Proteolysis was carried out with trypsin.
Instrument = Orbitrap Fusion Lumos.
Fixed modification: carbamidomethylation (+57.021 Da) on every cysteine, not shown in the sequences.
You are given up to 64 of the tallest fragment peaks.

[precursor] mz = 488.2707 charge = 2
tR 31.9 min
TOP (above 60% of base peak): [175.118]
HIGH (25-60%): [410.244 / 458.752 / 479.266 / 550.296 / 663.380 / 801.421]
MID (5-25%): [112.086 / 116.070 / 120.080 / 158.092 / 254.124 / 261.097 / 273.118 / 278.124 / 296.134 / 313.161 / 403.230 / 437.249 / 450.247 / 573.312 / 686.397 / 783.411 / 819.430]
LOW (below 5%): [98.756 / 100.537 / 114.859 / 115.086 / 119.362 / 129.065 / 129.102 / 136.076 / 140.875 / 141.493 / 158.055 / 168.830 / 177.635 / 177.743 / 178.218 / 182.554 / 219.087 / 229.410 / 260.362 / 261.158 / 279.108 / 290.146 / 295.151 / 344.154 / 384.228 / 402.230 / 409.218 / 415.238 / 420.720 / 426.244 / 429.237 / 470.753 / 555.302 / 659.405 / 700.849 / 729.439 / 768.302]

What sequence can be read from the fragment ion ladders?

The neutral mass calculated from the precursor m/z 488.2707 and charge 2+ is 974.527 Da.

y series, C-terminal residue first, counted from water plus a proton (19.018):
y1 175.118: +156.100 = R
y2 290.146: +115.028 = D
y3 403.230: +113.084 = L/I
y4 550.296: +147.066 = F
y5 663.380: +113.084 = L/I
From the last y ion to the intact peptide (MH+): 312.15 = a gap, not read here

b series, reading in from the N-terminus, initial value a proton (1.007):
b(n) 313.161: +312.154 = a gap, not read here
b(n) 426.244: +113.083 = L/I
b(n) 573.312: +147.068 = F
b(n) 686.397: +113.085 = L/I
b(n) 801.421: +115.024 = D
Gap from the last b ion to MH+ - H2O: 156.10 = R

Together the steps give <312.154>LFLDR, with each open stretch written as its mass. Any L could be I.

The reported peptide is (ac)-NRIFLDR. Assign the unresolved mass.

- (ac)-NR: calculated 312.155, observed 312.154
The whole peptide comes to 974.530 Da, against 974.527 measured.

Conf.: very likely
What each peak is: imm R-NH3 (112.086) | imm F (120.080) | a1 (129.065) | y1-NH3 (158.092) | y1 (175.118) | IF internal (261.158) | y2-NH3 (273.118) | y2 (290.146) | b2-H2O (295.151) | b2-NH3 (296.134) | b2 (313.161) | y3 (403.230) | b3-NH3 (409.218) | y6²⁺ (410.244) | b3 (426.244) | prec-H2O²⁺ (479.266) | y4 (550.296) | b4-H2O (555.302) | b4 (573.312) | y5 (663.380) | b5 (686.397) | b6-H2O (783.411) | b6 (801.421)